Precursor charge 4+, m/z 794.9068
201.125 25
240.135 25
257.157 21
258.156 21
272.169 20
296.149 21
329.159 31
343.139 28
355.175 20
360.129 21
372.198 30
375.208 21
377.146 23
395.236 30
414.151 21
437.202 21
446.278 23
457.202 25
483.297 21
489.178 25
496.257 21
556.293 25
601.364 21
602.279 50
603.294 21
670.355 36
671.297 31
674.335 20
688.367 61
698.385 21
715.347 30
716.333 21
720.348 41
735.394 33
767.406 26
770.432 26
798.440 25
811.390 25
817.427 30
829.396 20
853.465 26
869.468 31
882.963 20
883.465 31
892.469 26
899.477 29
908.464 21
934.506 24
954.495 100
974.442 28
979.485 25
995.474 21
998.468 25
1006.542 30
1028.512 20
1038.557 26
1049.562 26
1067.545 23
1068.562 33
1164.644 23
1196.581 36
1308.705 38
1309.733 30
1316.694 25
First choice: C(cam)AQELLLANNWVGAQEALQLHESLQGQR (fairly high, 90%)
Elemental formula: C136H218N42O44S
Precursor mass error: +4.7 ppm
Matched intensity: 22%
Backbone bonds with an ion: 9 of 27
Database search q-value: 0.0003
Protein: Gem-associated protein 5 (GEMIN5, Q8TEQ6)
Location: 1091-1118
Taxon: Homo sapiens
Precursor neutral mass: 3175.598 Da
Stretches of unproven order: C1-Q3, L7-A8, N9-V12, G13-A17, L18-Q19, L20-H21, S23-R28
Matched peaks: 360.13 -> b3, 489.18 -> b4, 670.36 -> y6-H2O, 688.37 -> y6, 715.35 -> b6, 811.39 -> b7-NH3, 817.43 -> y7, 882.96 -> y16^2+, 883.47 -> y16^2+ isotope, 899.48 -> b8, 1049.56 -> y9-H2O, 1067.55 -> y9, 1308.71 -> y11

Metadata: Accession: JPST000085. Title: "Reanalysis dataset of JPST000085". The analysed material came from Homo sapiens. Experimental condition: strain: 585A1 induced pluripotent stem cell line; material: cells. The protease here was trypsin. Which instrument? TripleTOF 5600.